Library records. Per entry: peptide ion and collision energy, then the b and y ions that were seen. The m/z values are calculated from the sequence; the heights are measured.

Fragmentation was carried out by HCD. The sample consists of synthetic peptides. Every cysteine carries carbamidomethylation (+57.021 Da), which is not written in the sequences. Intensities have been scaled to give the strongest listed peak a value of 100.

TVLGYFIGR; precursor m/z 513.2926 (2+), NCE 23
peak 201.123 54 "b_2"
peak 232.140 3 "y_2"
peak 314.207 11 "b_3"
peak 345.224 3 "y_3"
peak 371.229 3 "b_4"
peak 413.235 21 "y_7(2+)"
peak 462.769 1 "y_8(2+)"
peak 492.293 11 "y_4"
peak 534.292 2 "b_5"
peak 655.356 11 "y_5"
peak 712.378 44 "y_6"
peak 825.462 100 "y_7"

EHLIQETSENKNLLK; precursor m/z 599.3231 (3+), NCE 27
peak 147.113 18 "y_1"
peak 260.197 6 "y_2"
peak 267.109 39 "b_2"
peak 365.235 6 "y_6(2+)"
peak 380.193 21 "b_3"
peak 473.272 6 "y_8(2+)"
peak 487.324 3 "y_4"
peak 493.277 6 "b_4"
peak 523.796 18 "y_9(2+)"
peak 588.317 15 "y_10(2+)"
peak 615.419 3 "y_5"
peak 621.336 6 "b_5"
peak 652.346 30 "y_11(2+)"
peak 708.888 55 "y_12(2+)"
peak 712.344 6 "b_12(2+)"
peak 729.462 9 "y_6"
peak 750.378 9 "b_6"
peak 765.430 100 "y_13(2+)"
peak 768.886 9 "b_13(2+)"
peak 825.428 6 "b_14(2+)"
peak 858.504 6 "y_7"
peak 945.536 12 "y_8"
peak 1046.584 6 "y_9"
peak 1175.627 3 "y_10"

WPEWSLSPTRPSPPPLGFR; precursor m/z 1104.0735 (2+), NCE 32
peak 175.119 49 "y_1"
peak 284.139 8 "b_2"
peak 322.187 5 "y_2"
peak 379.209 8 "y_3"
peak 413.182 35 "b_3"
peak 589.346 3 "y_5"
peak 599.261 8 "b_4"
peak 661.372 14 "y_12(2+)"
peak 686.293 3 "b_5"
peak 686.398 5 "y_6"
peak 704.888 11 "y_13(2+)"
peak 761.430 11 "y_14(2+)"
peak 783.451 35 "y_7"
peak 799.377 8 "b_6"
peak 804.946 8 "y_15(2+)"
peak 886.409 8 "b_7"
peak 897.986 100 "y_16(2+)"
peak 962.507 30 "y_17(2+)"
peak 967.536 54 "y_9"
peak 1011.034 19 "y_18(2+)"
peak 1240.611 16 "b_10"
peak 1321.738 5 "y_12"
peak 1424.696 11 "b_12"

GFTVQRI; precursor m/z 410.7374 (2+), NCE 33
peak 132.102 4 "y_1"
peak 205.097 19 "b_2"
peak 258.169 4 "y_4(2+)"
peak 288.203 9 "y_2"
peak 306.145 8 "b_3"
peak 308.692 2 "y_5(2+)"
peak 345.190 11 "b_6(2+)"
peak 416.262 66 "y_3"
peak 515.330 49 "y_4"
peak 616.378 100 "y_5"
peak 689.373 2 "b_6"

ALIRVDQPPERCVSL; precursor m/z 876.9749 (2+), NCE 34
peak 185.128 7 "b_2"
peak 298.213 4 "b_3"
peak 454.314 9 "b_4"
peak 553.382 2 "b_5"
peak 634.334 11 "y_5"
peak 638.362 9 "b_11(2+)"
peak 668.409 100 "b_6"
peak 718.377 4 "b_12(2+)"
peak 767.912 2 "b_13(2+)"
peak 796.468 33 "b_7"
peak 811.428 6 "b_14(2+)"
peak 860.429 6 "y_7"
peak 893.520 4 "b_8"
peak 957.482 31 "y_8"
peak 1085.541 54 "y_9"
peak 1119.616 7 "b_10"
peak 1200.568 7 "y_10"
peak 1299.636 7 "y_11"

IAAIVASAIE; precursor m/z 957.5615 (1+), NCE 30
peak 148.060 4 "y_1"
peak 185.128 22 "b_2"
peak 256.166 100 "b_3"
peak 261.145 9 "y_2"
peak 369.250 53 "b_4"
peak 419.214 3 "y_4"
peak 468.318 31 "b_5"
peak 539.355 21 "b_6"
peak 589.319 4 "y_6"
peak 626.387 24 "b_7"
peak 697.424 22 "b_8"
peak 810.508 3 "b_9"

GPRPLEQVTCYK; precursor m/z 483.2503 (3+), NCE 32
peak 147.113 23 "y_1"
peak 155.081 6 "b_2"
peak 156.095 1 "b_3(2+)"
peak 261.163 6 "b_5(2+)"
peak 286.131 4 "y_4(2+)"
peak 310.176 40 "y_2"
peak 311.183 31 "b_3"
peak 325.685 27 "b_6(2+)"
peak 389.714 15 "b_7(2+)"
peak 408.235 7 "b_4"
peak 439.248 4 "b_8(2+)"
peak 470.207 37 "y_3"
peak 521.319 64 "b_5"
peak 571.254 100 "y_4"
peak 647.335 4 "y_10(2+)"
peak 650.362 74 "b_6"
peak 670.323 45 "y_5"
peak 778.421 46 "b_7"
peak 798.381 14 "y_6"
peak 877.489 2 "b_8"
peak 927.424 1 "y_7"

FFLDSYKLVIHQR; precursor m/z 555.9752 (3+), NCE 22
peak 295.144 26 "b_2"
peak 440.236 6 "y_3"
peak 553.320 6 "y_4"
peak 572.335 10 "y_9(2+)"
peak 629.849 26 "y_10(2+)"
peak 686.391 100 "y_11(2+)"
peak 759.925 16 "y_12(2+)"

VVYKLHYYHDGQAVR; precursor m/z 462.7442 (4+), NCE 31
peak 175.119 12 "y_1"
peak 199.144 17 "b_2"
peak 274.187 4 "y_2"
peak 345.224 14 "y_3"
peak 391.699 25 "y_7(2+)"
peak 415.863 4 "y_10(3+)"
peak 453.558 4 "y_11(3+)"
peak 473.283 6 "y_4"
peak 496.257 25 "y_12(3+)"
peak 530.305 37 "y_5"
peak 550.611 100 "y_13(3+)"
peak 554.762 25 "y_9(2+)"
peak 583.634 42 "y_14(3+)"
peak 623.292 61 "y_10(2+)"
peak 645.331 39 "y_6"
peak 679.834 57 "y_11(2+)"
peak 688.343 2 "b_11(2+)"
peak 743.881 35 "y_12(2+)"
peak 782.390 20 "y_7"
peak 825.413 14 "y_13(2+)"
peak 945.454 18 "y_8"
peak 1108.517 19 "y_9"
peak 1245.576 2 "y_10"

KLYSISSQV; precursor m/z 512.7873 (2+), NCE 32
peak 118.086 69 "y_1"
peak 242.186 10 "b_2"
peak 246.145 21 "y_2"
peak 333.177 9 "y_3"
peak 346.703 12 "b_6(2+)"
peak 405.250 28 "b_3"
peak 420.209 6 "y_4"
peak 492.282 55 "b_4"
peak 605.366 100 "b_5"
peak 692.398 44 "b_6"
peak 779.430 32 "b_7"
peak 907.488 37 "b_8"

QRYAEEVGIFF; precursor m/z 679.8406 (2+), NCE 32
peak 166.086 32 "y_1"
peak 285.167 3 "b_2"
peak 313.155 72 "y_2"
peak 389.180 4 "b_6(2+)"
peak 438.714 3 "b_7(2+)"
peak 467.225 10 "b_8(2+)"
peak 519.267 3 "b_4"
peak 523.767 2 "b_9(2+)"
peak 648.310 9 "b_5"
peak 777.353 31 "b_6"
peak 876.421 13 "b_7"
peak 933.442 100 "b_8"
peak 1046.526 70 "b_9"
peak 1193.595 5 "b_10"

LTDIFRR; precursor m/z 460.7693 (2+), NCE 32
peak 175.119 80 "y_1"
peak 215.139 15 "b_2"
peak 296.190 100 "y_4(2+)"
peak 330.166 15 "b_3"
peak 353.703 20 "y_5(2+)"
peak 404.227 45 "y_6(2+)"
peak 443.250 10 "b_4"
peak 478.288 15 "y_3"
peak 591.373 10 "y_4"
peak 706.399 25 "y_5"
peak 746.420 10 "b_6"
peak 807.447 15 "y_6"